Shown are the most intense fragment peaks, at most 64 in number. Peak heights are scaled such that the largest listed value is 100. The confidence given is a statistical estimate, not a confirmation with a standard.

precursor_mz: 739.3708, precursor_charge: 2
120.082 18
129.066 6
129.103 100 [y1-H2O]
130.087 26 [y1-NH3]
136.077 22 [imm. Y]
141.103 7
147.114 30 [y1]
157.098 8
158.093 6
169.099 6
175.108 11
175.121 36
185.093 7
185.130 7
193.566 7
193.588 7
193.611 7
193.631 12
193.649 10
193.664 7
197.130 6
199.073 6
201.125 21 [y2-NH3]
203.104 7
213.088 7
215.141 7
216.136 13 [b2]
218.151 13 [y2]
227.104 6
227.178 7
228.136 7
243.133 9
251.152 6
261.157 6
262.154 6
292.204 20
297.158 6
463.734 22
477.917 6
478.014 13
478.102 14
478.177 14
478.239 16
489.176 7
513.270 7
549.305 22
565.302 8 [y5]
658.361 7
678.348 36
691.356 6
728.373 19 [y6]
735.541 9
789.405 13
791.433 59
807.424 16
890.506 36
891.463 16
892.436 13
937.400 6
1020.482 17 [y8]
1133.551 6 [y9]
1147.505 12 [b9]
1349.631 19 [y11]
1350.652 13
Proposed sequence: KSEIEYYAM[+31.9898]LAK, probability 90%
Modified residues: dioxidation on M9
Molecular formula: C66H104N14O22S
Monoisotopic mass: 1476.7170 Da
Error: +6.8 ppm
Bonds covered: 9 of 11
From protein: Large ribosomal subunit protein eL30 (RPL30, P62888)
Protein positions: 57-68
Organism: Homo sapiens
Stretches of unproven order: E5-Y6, A8-M9

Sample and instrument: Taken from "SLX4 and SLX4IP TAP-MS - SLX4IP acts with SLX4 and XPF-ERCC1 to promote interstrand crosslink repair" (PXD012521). Source organism: Homo sapiens. Experimental condition: strain: HEK293T; material: cells; genotype: stable expression of C-terminal SFB-tagged SLX4IP; treatment: untreated; extract: tandem affinity purification (streptavidin and S-protein beads). Proteolytic enzyme: trypsin. Fragment spectra were generated by HCD and measured on Q Exactive.